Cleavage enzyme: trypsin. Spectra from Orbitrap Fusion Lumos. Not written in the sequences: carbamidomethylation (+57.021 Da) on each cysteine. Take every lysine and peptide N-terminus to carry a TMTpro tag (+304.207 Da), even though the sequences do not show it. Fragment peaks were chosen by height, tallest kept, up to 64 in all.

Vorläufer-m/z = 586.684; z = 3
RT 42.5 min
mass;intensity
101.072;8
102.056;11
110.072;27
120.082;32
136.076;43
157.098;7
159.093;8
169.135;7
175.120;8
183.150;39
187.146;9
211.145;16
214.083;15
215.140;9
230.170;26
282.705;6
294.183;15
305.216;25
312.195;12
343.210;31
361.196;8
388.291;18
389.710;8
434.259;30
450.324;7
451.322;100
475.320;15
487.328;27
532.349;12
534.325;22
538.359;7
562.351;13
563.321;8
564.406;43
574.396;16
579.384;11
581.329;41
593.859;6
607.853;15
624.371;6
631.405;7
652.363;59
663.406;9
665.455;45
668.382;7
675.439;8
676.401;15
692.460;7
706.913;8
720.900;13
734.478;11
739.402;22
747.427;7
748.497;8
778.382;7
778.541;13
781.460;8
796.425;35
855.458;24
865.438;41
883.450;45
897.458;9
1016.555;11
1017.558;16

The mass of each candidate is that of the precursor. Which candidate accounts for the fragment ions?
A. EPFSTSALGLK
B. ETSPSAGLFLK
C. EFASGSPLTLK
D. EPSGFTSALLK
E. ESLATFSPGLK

EFASGSPLTLK, labeled C. Matched b and y ions by option: 4 for A, 4 for B, 11 for C, 4 for D and 4 for E.

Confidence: 99%
Ions assigned: 102.056: imm. E | 120.082: imm. F | 183.150: int(PL-CO) | 187.146: int(LT-CO) | 211.145: int(PL) | 215.140: int(LT) | 282.705: y2(2+) | 294.183: int(PLT-H2O) | 305.216: cleaved tag | 312.195: int(PLT) | 434.259: b1 | 451.322: y1 | 563.321: b2-H2O | 564.406: y2 | 581.329: b2 | 624.371: a3 | 652.363: b3 | 665.455: y3 | 739.402: b4 | 778.541: y4 | 796.425: b5 | 855.458: a6 | 865.438: b6-H2O | 883.450: b6